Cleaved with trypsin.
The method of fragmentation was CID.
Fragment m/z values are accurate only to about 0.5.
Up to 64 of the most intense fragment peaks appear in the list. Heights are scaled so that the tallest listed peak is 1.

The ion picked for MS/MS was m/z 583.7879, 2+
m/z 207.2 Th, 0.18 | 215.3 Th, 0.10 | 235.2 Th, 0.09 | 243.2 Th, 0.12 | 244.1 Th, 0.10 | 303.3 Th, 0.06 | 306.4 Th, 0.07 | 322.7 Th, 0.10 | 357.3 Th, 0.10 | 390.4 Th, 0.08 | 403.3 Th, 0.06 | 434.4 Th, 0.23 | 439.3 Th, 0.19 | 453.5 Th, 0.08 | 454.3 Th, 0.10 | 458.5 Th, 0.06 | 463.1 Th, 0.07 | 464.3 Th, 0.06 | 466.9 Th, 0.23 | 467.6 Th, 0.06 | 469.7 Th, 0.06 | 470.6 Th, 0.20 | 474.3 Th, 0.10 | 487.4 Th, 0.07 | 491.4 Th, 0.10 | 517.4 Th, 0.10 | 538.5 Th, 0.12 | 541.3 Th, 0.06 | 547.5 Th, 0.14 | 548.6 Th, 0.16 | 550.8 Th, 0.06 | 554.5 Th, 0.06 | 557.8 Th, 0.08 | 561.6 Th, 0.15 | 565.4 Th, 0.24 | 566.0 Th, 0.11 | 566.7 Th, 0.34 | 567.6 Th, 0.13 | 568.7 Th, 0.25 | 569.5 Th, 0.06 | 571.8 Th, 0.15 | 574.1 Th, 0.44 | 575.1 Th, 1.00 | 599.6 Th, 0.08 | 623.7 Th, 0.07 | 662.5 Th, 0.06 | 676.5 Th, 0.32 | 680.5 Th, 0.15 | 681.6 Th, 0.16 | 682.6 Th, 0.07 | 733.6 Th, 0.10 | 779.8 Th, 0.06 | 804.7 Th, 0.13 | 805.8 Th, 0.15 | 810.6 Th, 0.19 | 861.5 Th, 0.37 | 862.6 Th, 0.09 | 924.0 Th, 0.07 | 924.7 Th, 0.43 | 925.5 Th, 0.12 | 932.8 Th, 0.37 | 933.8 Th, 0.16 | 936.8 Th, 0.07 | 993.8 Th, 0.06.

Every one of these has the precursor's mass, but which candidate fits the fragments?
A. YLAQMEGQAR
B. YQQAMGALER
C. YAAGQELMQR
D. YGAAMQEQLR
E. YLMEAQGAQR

Selected: C, YAAGQELMQR. b and y ions with a match: 0 for A, 2 for B, 12 for C, 1 for D and 1 for E.

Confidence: very strong
Annotated peaks: [(303.3, "y2"), (434.4, "y3"), (547.5, "y4"), (676.5, "y5"), (804.7, "y6"), (861.5, "y7"), (932.8, "y8"), (466.9, "y8(2+)"), (235.2, "b2"), (306.4, "b3"), (491.4, "b5"), (733.6, "b7"), (474.3, "b5-17"), (207.2, "a2"), (575.1, "precursor-18(2+)"), (862.6, "y7+i"), (933.8, "y8+i")]